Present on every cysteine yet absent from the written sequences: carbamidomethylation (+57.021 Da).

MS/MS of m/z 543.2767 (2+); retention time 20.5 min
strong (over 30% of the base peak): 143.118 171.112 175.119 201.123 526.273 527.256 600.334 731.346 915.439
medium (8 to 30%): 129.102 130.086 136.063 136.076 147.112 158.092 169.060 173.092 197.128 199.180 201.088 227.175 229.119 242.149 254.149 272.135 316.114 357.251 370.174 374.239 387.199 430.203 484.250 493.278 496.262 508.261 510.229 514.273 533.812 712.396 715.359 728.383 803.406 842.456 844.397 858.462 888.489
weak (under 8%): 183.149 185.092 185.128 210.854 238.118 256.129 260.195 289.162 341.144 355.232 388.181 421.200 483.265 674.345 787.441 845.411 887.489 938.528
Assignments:
| m/z | ion |
|---|---|
| 147.112 | y1 +K |
| 260.195 | y2 +L |
| 374.239 | y3 +N |
| 600.334 | y5 +PE |
| 715.359 | y6 +D |
| 844.397 | y7 +E |
| 915.439 | y8 +A |
| 171.112 | b2 +GL |
| 242.149 | b3 +A |
| 129.102 | y1-H2O |
| 130.086 | y1-NH3 |
| 143.118 | a2 |
| 316.114 | internal-AED |
| 341.144 | internal-PEN |
Proposed sequence: GLAEDPENLK
Match confidence: 0.99
Modifications: none | Formula: C46H76N12O18 | Monoisotopic mass: 1084.5401 Da | Precursor mass error: -1.1 ppm | Share of listed intensity explained: 32% | Bonds covered: 7 of 9 | Organism: Arabidopsis thaliana | Measured neutral mass: 1084.539 Da | Order not fixed by the main ion series: G1-L2, P6-E7

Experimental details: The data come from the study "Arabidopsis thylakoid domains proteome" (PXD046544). This sample is of Arabidopsis thaliana origin. Sample details: strain: Col-0; genotype: wild type; material: thylakoid stroma lamellae fraction. The proteins underwent trypsin digestion. Run on Q Exactive, fragmented with HCD.